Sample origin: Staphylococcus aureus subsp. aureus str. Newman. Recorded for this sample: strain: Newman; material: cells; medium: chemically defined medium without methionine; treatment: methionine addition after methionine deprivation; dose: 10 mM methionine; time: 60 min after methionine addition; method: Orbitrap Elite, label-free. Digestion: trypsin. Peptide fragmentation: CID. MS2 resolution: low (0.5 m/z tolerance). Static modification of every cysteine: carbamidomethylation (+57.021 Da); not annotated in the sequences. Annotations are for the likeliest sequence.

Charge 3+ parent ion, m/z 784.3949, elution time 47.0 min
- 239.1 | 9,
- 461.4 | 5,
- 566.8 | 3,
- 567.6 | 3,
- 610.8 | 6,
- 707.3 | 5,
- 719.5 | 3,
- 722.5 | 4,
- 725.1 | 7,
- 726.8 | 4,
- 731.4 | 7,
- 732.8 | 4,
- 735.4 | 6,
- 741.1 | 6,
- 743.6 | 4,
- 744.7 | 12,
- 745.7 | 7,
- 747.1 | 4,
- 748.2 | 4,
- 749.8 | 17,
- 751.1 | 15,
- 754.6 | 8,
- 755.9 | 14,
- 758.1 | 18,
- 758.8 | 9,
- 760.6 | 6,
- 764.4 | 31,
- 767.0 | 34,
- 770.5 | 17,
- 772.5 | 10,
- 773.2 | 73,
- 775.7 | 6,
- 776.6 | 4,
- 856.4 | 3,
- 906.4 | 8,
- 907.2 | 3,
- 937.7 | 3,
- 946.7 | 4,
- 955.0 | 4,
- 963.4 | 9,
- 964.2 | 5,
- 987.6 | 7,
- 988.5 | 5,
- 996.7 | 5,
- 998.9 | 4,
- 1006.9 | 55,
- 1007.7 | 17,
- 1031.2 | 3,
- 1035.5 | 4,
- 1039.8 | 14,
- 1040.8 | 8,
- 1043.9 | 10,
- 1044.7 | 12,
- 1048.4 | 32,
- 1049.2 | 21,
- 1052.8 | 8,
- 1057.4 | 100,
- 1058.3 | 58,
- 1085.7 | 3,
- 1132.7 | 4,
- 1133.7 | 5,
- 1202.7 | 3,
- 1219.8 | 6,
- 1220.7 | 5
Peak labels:
239.1  b2
461.4  y9++
751.1  y21+++
946.7  b18++
963.4  y18++
1006.9  y19++
1035.5  y10
1043.9  b20-H2O++ or b20-NH3++
1052.8  b20++
1057.4  y20++
1219.8  y12
1220.7  y12 isotope
Possible identities:
* THTSNTNTFQSPNHGPLGVLTK - secure, 99%
Modified residues: none | Monoisotopic mass: 2350.1666 Da | Mass error: -1.6 ppm | Intensity explained: 29% | Backbone bonds with an ion: 9 of 21 | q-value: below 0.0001 | Source protein: asparaginase (ansA, A0A0H3KCT5) | Location: 161-182 | Organism: Staphylococcus aureus | Residues whose order the peaks leave open: N5-Q10, S11-P12, H14-G18, V19-L20, T21-K22